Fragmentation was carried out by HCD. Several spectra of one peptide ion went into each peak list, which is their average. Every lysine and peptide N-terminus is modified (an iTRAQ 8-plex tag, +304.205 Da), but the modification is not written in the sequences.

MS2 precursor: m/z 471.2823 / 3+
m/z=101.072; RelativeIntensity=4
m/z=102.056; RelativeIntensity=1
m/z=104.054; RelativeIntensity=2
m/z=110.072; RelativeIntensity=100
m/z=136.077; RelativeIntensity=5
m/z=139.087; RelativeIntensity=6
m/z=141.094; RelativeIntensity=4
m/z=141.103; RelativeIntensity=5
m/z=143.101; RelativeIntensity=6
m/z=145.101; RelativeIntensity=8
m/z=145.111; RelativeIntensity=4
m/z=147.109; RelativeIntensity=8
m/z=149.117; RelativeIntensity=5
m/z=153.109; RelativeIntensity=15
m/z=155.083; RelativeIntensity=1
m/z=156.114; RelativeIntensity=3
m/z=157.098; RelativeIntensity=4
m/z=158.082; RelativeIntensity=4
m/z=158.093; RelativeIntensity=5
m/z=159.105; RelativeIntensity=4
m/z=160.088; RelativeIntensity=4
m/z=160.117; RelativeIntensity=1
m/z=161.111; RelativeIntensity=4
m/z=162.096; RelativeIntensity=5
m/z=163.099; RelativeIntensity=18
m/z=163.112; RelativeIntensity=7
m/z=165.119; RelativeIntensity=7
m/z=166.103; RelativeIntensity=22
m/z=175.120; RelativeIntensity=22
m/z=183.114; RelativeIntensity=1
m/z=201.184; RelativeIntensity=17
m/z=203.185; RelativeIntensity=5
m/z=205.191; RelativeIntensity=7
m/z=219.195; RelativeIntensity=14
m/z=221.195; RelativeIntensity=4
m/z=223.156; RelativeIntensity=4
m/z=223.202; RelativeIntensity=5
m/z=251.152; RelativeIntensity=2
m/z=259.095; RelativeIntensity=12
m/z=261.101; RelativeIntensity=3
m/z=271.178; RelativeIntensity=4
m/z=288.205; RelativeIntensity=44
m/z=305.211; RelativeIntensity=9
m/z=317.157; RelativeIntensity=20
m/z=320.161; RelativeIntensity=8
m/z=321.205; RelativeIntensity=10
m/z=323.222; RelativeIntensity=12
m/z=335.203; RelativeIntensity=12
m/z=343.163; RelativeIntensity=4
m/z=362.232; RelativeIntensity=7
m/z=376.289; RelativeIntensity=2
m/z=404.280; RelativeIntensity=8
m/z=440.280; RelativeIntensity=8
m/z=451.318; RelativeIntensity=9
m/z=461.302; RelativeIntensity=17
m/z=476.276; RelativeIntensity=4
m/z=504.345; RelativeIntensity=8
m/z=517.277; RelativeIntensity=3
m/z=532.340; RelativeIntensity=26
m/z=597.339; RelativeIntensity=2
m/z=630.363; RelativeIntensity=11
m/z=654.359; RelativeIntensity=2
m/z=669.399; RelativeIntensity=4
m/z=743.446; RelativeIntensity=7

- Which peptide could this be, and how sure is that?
  VGAHIINDIR
P(correct): 99%

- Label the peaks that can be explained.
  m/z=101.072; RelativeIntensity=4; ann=unknown
m/z=102.056; RelativeIntensity=1; ann=unknown
m/z=104.054; RelativeIntensity=2; ann=unknown
m/z=110.072; RelativeIntensity=100; ann=H immonium
m/z=136.077; RelativeIntensity=5; ann=unknown
m/z=139.087; RelativeIntensity=6; ann=unknown
m/z=141.094; RelativeIntensity=4; ann=unknown
m/z=141.103; RelativeIntensity=5; ann=unknown
m/z=143.101; RelativeIntensity=6; ann=unknown
m/z=145.101; RelativeIntensity=8; ann=unknown
m/z=145.111; RelativeIntensity=4; ann=unknown
m/z=147.109; RelativeIntensity=8; ann=unknown
m/z=149.117; RelativeIntensity=5; ann=unknown
m/z=153.109; RelativeIntensity=15; ann=unknown
m/z=155.083; RelativeIntensity=1; ann=unknown
m/z=156.114; RelativeIntensity=3; ann=unknown
m/z=157.098; RelativeIntensity=4; ann=unknown
m/z=158.082; RelativeIntensity=4; ann=unknown
m/z=158.093; RelativeIntensity=5; ann=y1-NH3
m/z=159.105; RelativeIntensity=4; ann=unknown
m/z=160.088; RelativeIntensity=4; ann=unknown
m/z=160.117; RelativeIntensity=1; ann=unknown
m/z=161.111; RelativeIntensity=4; ann=unknown
m/z=162.096; RelativeIntensity=5; ann=unknown
m/z=163.099; RelativeIntensity=18; ann=unknown
m/z=163.112; RelativeIntensity=7; ann=unknown
m/z=165.119; RelativeIntensity=7; ann=unknown
m/z=166.103; RelativeIntensity=22; ann=unknown
m/z=175.120; RelativeIntensity=22; ann=y1
m/z=183.114; RelativeIntensity=1; ann=unknown
m/z=201.184; RelativeIntensity=17; ann=unknown
m/z=203.185; RelativeIntensity=5; ann=unknown
m/z=205.191; RelativeIntensity=7; ann=unknown
m/z=219.195; RelativeIntensity=14; ann=unknown
m/z=221.195; RelativeIntensity=4; ann=unknown
m/z=223.156; RelativeIntensity=4; ann=internal HI-CO
m/z=223.202; RelativeIntensity=5; ann=unknown
m/z=251.152; RelativeIntensity=2; ann=internal HI
m/z=259.095; RelativeIntensity=12; ann=unknown
m/z=261.101; RelativeIntensity=3; ann=unknown
m/z=271.178; RelativeIntensity=4; ann=y2-NH3
m/z=288.205; RelativeIntensity=44; ann=y2
m/z=305.211; RelativeIntensity=9; ann=intact tag
m/z=317.157; RelativeIntensity=20; ann=unknown
m/z=320.161; RelativeIntensity=8; ann=unknown
m/z=321.205; RelativeIntensity=10; ann=unknown
m/z=323.222; RelativeIntensity=12; ann=unknown
m/z=335.203; RelativeIntensity=12; ann=b4 2+
m/z=343.163; RelativeIntensity=4; ann=internal IND
m/z=362.232; RelativeIntensity=7; ann=unknown
m/z=376.289; RelativeIntensity=2; ann=a1
m/z=404.280; RelativeIntensity=8; ann=b1
m/z=440.280; RelativeIntensity=8; ann=unknown
m/z=451.318; RelativeIntensity=9; ann=unknown
m/z=461.302; RelativeIntensity=17; ann=b2
m/z=476.276; RelativeIntensity=4; ann=y8 2+
m/z=504.345; RelativeIntensity=8; ann=a3
m/z=517.277; RelativeIntensity=3; ann=y4
m/z=532.340; RelativeIntensity=26; ann=b3
m/z=597.339; RelativeIntensity=2; ann=unknown
m/z=630.363; RelativeIntensity=11; ann=y5
m/z=654.359; RelativeIntensity=2; ann=unknown
m/z=669.399; RelativeIntensity=4; ann=b4
m/z=743.446; RelativeIntensity=7; ann=y6

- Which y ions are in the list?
  y1, y2, y4, y5, y6 and y8.

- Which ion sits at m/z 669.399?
  m/z 669.399 corresponds to b4, i.e. the first 4 residues (VGAH), charge 1+.